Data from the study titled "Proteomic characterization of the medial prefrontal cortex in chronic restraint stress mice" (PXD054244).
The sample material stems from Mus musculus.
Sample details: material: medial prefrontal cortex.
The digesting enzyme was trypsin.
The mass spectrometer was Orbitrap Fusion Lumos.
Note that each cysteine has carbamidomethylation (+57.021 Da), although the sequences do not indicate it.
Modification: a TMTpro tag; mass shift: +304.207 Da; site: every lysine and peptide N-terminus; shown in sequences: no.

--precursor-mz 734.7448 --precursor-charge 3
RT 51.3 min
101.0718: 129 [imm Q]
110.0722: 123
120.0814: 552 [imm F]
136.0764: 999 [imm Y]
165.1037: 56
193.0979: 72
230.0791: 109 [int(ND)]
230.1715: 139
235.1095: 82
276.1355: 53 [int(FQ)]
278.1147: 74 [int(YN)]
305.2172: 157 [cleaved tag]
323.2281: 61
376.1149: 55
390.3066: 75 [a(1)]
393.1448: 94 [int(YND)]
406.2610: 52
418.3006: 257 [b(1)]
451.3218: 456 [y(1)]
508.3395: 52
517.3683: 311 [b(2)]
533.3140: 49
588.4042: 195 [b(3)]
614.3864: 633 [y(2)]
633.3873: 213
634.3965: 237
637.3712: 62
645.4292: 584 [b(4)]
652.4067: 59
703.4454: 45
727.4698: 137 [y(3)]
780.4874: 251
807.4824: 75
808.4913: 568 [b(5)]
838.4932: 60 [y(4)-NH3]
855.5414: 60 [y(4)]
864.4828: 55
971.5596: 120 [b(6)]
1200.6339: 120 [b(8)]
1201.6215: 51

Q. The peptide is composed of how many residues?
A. 13 residues.

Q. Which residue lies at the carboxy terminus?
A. Lysine, K.

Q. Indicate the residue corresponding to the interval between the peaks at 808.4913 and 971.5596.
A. The spacing comes out at 163.0683. That corresponds to tyrosine (Y), residue mass 163.0633.

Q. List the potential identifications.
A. LVAGYYNDFQIYK, probability 0.99

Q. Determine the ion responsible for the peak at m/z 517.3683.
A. m/z 517.3683 is b(2): the first 2 residues (LV), charge 1+.